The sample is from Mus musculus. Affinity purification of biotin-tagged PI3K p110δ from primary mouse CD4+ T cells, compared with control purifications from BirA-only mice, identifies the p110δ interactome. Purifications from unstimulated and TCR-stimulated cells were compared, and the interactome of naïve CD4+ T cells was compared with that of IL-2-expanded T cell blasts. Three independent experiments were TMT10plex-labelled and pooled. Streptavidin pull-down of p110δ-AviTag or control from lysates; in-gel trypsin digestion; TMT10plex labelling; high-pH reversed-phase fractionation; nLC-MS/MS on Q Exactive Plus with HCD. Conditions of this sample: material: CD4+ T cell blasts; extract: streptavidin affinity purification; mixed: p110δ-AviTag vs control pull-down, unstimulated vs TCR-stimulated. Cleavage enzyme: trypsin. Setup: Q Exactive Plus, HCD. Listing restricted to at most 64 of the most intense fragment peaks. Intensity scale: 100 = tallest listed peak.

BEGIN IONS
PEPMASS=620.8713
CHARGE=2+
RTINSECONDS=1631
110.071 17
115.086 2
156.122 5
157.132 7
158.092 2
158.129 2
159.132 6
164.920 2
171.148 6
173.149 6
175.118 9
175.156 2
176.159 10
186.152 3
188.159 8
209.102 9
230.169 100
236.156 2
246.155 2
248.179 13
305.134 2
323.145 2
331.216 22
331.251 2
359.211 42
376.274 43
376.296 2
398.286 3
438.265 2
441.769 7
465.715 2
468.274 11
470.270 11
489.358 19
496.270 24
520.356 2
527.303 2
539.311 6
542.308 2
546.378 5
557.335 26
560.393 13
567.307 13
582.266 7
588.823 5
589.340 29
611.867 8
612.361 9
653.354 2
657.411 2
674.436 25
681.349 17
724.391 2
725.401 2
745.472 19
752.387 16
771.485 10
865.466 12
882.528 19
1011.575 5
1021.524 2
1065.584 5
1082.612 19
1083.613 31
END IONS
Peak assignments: 376.274 y1+; 489.358 y2+; 560.393 y3+; 674.436 y4+; 745.472 y5+; 882.528 y6+; 441.769 y6++; 359.211 b1+; 496.270 b2+; 567.307 b3+; 681.349 b4+; 752.387 b5+; 865.466 b6+; 657.411 y4-NH3+; 331.216 a1+; 468.274 a2+; 539.311 a3+; 653.354 a4+; 724.391 a5+; 611.867 prec-H2O++; 612.361 prec-NH3++; 209.102 int HA; 323.145 int HAN; 110.071 imm(H); 230.169 intact tag
Peptide call: [TMT6plex]-EHANALK[TMT6plex]
How sure: confident
PTMs: a TMT 6/10/11-plex tag on the N-terminus and a TMT 6/10/11-plex tag on K7
Molecular formula: C49[13C]8H95N13[15N]2O15
Precursor error: -4.9 ppm
Intensity explained: 63%
Backbone bonds with an ion: 6 of 6
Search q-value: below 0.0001
From protein: Farnesyl pyrophosphate synthase (Fdps, Q920E5)
Position in protein: 224-230
Neutral mass: 1239.728 Da
Residues whose order the peaks leave open: none